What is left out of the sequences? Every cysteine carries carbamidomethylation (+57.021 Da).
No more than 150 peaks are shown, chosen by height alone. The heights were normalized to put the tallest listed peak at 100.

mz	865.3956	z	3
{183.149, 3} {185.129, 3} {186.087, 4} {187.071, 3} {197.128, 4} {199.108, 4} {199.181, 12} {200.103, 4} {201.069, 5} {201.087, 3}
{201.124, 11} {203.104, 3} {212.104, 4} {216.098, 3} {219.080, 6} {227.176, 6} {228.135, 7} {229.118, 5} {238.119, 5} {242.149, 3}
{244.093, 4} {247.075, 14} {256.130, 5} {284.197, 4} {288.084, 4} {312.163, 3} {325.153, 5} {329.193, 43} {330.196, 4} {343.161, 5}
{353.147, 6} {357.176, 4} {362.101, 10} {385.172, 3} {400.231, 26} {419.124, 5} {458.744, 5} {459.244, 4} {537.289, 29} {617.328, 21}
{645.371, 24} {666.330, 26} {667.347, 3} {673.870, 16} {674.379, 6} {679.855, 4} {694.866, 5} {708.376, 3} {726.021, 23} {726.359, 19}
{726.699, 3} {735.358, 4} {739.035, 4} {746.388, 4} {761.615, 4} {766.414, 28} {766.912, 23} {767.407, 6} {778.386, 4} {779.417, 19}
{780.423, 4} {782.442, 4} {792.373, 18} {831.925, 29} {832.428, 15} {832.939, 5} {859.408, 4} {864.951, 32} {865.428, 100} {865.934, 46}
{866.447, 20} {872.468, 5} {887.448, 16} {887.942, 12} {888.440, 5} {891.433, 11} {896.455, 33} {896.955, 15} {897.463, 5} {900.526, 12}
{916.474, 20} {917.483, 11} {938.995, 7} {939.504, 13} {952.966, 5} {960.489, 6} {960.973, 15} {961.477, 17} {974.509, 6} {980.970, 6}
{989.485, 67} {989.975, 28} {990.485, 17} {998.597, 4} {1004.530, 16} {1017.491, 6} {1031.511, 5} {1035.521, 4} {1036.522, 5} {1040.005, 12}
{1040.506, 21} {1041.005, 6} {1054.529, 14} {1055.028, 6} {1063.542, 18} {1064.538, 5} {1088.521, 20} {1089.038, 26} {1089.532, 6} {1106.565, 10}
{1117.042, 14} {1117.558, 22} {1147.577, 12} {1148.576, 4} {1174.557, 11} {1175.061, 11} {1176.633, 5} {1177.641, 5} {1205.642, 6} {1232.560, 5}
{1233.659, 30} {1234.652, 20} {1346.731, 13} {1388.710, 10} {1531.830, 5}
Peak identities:
186.09 int. GQ
187.07 int. GE
199.11 int. PT
219.08 a2+
238.12 int. GPT-H2O
242.15 int. QI
247.08 b2+
256.13 int. GPT
284.20 int. IGL
288.08 int. DDG
312.16 y3-NH3+
325.15 y6-NH3++
329.19 y3+
330.20 y3+ isotope
362.10 b3+
385.17 int. PTGE
400.23 y4+
419.12 b4+
458.74 y8++
459.24 y8++ isotope
537.29 y5+
617.33 y11++
666.33 y6+
673.87 y12++
766.41 y14++
766.91 y14++ isotope
767.41 y14++ 2nd isotope
779.42 y7+
780.42 y7+ isotope
831.93 y15++
832.43 y15++ isotope
887.45 y16-H2O++
887.94 y16-H2O++ isotope
888.44 y16-H2O++ 2nd isotope
896.46 y16++
896.96 y16++ isotope
897.46 y16++ 2nd isotope
916.47 y8+
917.48 y8+ isotope
960.97 y17++
961.48 y17++ isotope
980.97 y18-NH3++
989.49 y18++
1040.01 y19++
1040.51 y19++ isotope
1041.01 y19++ 2nd isotope
1063.54 y9+
1064.54 y9+ isotope
1117.04 y21++
1174.56 y22++
1175.06 y22++ isotope
1176.63 y10+
1177.64 y10+ isotope
1233.66 y11+
1234.65 y11+ isotope
1346.73 y12+
Putative peptide: MDDGPTGEEMGQIGLFHLEHAPGR, 99%
Chemical formula: C110H168N32O37S2 | Monoisotopic mass: 2593.1690 Da | Protein: Radical SAM domain protein (MXAN_4145, Q1D4V3) | Position in protein: 235-258 | Neutral mass: 2593.165 Da | Order not fixed by the main ion series: M1-D2, G11-Q12, P22-R24

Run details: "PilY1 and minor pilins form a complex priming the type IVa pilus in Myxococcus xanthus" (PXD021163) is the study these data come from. Material from Myxococcus xanthus DK 1622 was analysed. Proteins were digested with trypsin. The instrument was Q Exactive.